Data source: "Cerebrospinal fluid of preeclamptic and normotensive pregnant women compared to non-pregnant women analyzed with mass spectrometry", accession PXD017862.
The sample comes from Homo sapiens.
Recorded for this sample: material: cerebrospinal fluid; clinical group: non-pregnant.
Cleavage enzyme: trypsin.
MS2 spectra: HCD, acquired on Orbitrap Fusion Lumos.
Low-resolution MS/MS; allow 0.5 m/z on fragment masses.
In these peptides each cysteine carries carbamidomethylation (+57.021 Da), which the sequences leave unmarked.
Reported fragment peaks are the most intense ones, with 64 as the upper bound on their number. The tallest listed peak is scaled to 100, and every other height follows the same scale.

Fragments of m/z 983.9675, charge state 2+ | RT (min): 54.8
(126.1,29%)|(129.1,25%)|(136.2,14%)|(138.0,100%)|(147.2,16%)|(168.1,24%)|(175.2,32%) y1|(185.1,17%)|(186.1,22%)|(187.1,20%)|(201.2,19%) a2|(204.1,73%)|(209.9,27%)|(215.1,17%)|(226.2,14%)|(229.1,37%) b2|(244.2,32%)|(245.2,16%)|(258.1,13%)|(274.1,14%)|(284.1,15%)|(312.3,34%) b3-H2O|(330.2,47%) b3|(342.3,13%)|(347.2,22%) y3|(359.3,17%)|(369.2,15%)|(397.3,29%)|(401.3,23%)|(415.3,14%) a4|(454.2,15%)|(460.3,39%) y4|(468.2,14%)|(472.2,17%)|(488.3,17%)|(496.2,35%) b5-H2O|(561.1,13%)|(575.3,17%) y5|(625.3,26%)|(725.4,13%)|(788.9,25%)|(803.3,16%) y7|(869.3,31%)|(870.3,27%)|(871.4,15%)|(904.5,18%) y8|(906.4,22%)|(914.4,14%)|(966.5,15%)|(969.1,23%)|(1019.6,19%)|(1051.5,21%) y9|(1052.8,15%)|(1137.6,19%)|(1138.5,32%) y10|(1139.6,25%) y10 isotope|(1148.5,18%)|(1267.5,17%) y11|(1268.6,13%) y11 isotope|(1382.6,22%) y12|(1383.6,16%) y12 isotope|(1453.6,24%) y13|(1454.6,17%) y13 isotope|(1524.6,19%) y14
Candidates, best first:
1) IDTIAADESFTQ[Deamidated]VDIGDR | 95%
Calculated monoisotopic mass: 1965.9167 Da; Mass error: +1.9 ppm; Share of listed intensity explained: 36%; Bond coverage: 14 of 17; Precursor neutral mass: 1965.920 Da; Order not shown by the fragments: I1-D2, Q12-V13, G16-D17